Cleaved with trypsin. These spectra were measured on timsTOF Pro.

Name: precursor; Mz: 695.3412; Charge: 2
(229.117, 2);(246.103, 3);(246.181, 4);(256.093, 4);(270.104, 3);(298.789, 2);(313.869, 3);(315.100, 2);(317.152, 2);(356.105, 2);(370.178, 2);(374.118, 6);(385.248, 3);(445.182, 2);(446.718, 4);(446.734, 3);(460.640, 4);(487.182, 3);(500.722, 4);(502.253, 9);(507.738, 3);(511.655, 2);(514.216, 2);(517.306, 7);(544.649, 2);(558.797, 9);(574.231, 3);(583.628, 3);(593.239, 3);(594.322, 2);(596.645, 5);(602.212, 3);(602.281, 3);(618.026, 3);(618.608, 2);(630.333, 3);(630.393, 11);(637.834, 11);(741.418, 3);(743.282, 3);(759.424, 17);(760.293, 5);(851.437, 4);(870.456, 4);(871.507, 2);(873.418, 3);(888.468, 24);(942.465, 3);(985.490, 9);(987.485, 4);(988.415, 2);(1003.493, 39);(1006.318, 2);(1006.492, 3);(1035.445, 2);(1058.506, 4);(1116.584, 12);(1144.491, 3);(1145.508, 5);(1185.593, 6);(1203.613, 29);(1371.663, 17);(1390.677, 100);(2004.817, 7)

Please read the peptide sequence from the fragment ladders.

The precursor ion (m/z 695.3412, charge 2+) has a neutral mass of 1388.668 Da.

The y series is read from the C-terminus and starts from water plus a proton (19.018):
y2 246.181: +227.163 = tentatively K + V, order unknown
y4 517.306: +271.125 = tentatively D + R, order unknown
y5 630.393: +113.087 = L/I
y6 759.424: +129.031 = E
y7 888.468: +129.044 = E
y8 1003.493: +115.025 = D
y9 1116.584: +113.091 = L/I
y10 1203.613: +87.029 = S
MH+ exceeds the last y ion by 186.06, corresponding to tentatively W, or A + D, or E + G, order unknown

b ions, from the N-terminus, starting at a proton (1.007):
b(n) 760.293: +759.286 = a gap (residues unknown)
b(n) 988.415: +228.122 = tentatively D + L/I, or E + V, order unknown
Mass difference, last b ion to MH+ minus H2O: 383.25 = a gap (residues unknown)

b 988.415 plus y 517.306 differs from the neutral mass plus two protons by 115.04 = D
b 988.415 plus y 246.181 differs from the neutral mass plus two protons by 156.09 = R

Putting the steps together: (186.06 Da)SLDEELDR(227.163 Da). This is not a full sequence. Any L could be I.

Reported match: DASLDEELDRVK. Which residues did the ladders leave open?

186.06 = DA (calculated 186.064)
227.163 = VK (calculated 227.163)
Whole peptide: calculated 1388.678 Da, measured 1388.668.

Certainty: near certain
Peak annotations:
mz,ion
1003.493,y8+
1203.613,y10+
888.468,y7+
759.424,y6+
1116.584,y9+
637.834,y11++
630.393,y5+
985.490,y8-H2O+
558.797,y9++
502.253,y8++
517.306,y4+
1185.593,y10-H2O+
374.118,internal DEE
760.293,b7+
256.093,b3-H2O+
246.181,y2+
870.456,y7-H2O+
1144.491,b10+
385.248,y3-NH3+
246.103,a3+
741.418,y6-H2O+
356.105,internal DEE-H2O
229.117,internal LD
988.415,b9+